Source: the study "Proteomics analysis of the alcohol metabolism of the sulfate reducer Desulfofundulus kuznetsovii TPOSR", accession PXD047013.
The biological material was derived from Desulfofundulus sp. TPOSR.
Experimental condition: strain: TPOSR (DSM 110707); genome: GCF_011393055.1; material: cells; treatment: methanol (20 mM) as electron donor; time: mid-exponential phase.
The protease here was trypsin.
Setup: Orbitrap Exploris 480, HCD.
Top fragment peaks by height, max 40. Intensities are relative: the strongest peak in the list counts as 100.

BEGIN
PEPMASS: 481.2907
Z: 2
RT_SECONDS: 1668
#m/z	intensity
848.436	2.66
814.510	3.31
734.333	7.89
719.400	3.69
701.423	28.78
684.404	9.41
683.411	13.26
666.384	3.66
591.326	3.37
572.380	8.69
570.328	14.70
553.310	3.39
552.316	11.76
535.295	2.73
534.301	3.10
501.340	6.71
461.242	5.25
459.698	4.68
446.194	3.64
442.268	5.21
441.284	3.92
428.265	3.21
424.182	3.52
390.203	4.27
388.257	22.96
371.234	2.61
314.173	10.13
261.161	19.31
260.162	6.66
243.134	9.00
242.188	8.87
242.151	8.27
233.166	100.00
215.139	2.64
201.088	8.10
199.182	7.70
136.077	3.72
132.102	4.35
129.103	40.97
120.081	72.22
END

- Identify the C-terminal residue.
  Residue: leucine or isoleucine (L/I).

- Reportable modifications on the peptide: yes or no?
  No.

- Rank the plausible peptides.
  #1 FIEAIKQL, probability 99%

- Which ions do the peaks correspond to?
  120.081 = imm. F, 132.102 = y1, 201.088 = int. EA, 233.166 = a2, 242.151 = y2-H2O, 242.188 = int. IK, 243.134 = y2-NH3, 260.162 = y2, 261.161 = b2, 314.173 = int. IEA, 371.234 = y3-NH3, 388.257 = y3, 390.203 = b3, 441.284 = int. AIKQ, 442.268 = int. EAIK, 461.242 = b4, 501.340 = y4, 572.380 = y5, 683.411 = y6-H2O, 701.423 = y6, 814.510 = y7

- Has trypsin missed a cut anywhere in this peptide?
  1: after K6.

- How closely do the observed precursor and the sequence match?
  +2.5 ppm, based on a calculated m/z of 481.2895.

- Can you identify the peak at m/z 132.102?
  You are looking at y1 at m/z 132.102, which corresponds to the last residue (L), charge 1+.

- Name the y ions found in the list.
  y1, y2, y3, y4, y5, y6 and y7.